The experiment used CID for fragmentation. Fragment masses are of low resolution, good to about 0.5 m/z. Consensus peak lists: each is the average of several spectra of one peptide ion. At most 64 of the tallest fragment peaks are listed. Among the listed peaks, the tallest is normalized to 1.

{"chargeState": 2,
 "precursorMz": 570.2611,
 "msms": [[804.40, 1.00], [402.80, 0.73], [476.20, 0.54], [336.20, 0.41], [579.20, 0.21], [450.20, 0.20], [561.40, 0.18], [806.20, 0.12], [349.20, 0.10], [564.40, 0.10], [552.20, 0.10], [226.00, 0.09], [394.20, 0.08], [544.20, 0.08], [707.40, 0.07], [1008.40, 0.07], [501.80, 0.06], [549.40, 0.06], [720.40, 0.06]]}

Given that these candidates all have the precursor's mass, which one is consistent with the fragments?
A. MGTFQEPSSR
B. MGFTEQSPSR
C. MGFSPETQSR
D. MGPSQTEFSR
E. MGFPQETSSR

MGFPQETSSR, labeled E. Matching the b and y ions to the spectrum gives 3 for A, 5 for B, 5 for C, 2 for D and 10 for E.

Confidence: 0.99
Ion assignments: 336.20 (b3), 349.20 (y3), 402.80 (y7++), 450.20 (y4), 476.20 (y8++), 544.20 (b5-NH3), 579.20 (y5), 707.40 (y6), 804.40 (y7), 1008.40 (y9)